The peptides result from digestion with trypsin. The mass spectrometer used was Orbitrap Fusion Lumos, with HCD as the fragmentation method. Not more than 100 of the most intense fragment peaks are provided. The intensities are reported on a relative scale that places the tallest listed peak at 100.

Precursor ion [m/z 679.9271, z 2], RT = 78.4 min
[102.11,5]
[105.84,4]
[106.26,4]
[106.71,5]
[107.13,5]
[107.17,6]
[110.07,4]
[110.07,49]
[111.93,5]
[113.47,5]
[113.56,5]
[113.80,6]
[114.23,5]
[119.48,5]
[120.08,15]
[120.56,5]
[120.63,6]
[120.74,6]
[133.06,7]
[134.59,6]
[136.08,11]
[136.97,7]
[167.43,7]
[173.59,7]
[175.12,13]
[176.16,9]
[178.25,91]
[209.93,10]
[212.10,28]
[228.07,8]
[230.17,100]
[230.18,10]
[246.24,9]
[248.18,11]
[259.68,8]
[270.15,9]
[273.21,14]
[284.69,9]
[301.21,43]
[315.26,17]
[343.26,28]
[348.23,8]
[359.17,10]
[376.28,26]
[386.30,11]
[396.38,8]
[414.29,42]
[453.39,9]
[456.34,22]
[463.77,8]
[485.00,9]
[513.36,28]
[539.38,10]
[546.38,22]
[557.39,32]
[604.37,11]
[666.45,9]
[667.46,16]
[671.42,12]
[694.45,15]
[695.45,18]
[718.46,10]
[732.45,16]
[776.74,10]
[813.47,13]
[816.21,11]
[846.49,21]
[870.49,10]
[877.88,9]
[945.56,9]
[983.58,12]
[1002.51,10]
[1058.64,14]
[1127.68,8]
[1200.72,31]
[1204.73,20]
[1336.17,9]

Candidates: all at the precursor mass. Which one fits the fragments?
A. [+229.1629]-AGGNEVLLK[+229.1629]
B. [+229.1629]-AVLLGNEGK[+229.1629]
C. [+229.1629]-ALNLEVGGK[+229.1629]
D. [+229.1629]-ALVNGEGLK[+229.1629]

The answer is [+229.1629]-ALVNGEGLK[+229.1629], option D.

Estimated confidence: 0.99
Marked peaks: 376.28: y1; 546.38: y3; 732.45: y5; 846.49: y6; 945.56: y7; 1058.64: y8; 301.21: b1; 414.29: b2; 513.36: b3; 813.47: b6; 870.49: b7; 983.58: b8; 273.21: a1; 386.30: a2; 671.42: parent-NH3(2+); 230.17: whole tag